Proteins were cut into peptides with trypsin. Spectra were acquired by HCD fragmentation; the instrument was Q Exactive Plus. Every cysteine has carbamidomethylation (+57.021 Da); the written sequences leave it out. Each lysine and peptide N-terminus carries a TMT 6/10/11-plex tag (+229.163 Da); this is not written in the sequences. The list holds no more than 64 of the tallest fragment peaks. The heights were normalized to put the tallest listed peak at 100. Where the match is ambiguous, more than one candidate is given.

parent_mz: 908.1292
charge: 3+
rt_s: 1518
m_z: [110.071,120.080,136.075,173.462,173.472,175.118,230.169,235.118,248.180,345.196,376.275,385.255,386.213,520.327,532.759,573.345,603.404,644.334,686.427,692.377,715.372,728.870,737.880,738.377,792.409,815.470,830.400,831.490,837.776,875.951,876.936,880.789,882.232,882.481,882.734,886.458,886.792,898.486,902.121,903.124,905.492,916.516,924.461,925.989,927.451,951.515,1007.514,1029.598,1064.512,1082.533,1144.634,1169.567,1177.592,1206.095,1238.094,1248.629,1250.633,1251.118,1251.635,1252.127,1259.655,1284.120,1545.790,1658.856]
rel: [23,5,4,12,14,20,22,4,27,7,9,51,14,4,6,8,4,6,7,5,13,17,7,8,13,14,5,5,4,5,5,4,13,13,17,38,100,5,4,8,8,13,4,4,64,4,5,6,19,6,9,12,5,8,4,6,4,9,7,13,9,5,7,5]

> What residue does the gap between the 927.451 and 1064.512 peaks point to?
It works out to 137.061, which fits histidine (H) (residue mass 137.059).

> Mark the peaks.
ion	m/z
y1	175.118
y3	385.255
y6	715.372
y7	830.400
y8	927.451
y9	1064.512
y9++	532.759
y10	1177.592
y11	1248.629
b3	573.345
b4	686.427
b5	815.470
b6	916.516
b7	1029.598
b8	1144.634
b9	1259.655
b12	1545.790
b13	1658.856
b19++	1169.567
precursor-H2O+++	902.121
Imm-H	110.071
whole tag	230.169

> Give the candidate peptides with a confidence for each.
TLELETLDDNTALHPDNTDPIR
Match probability: 0.99
Not ruled out: none in contention

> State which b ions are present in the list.
b3, b4, b5, b6, b7, b8, b9, b12, b13 and b19.

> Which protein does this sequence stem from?
Uncharacterized protein (CTHT_0000740, G0RYV8, Chaetomium thermophilum), residues 37 to 58.

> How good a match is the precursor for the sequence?
Calculation gives m/z 908.1293, hence an error of -0.1 ppm.

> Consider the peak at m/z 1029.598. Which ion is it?
The signal at m/z 1029.598 is annotated b7: the first 7 residues (TLELETL), charge 1+.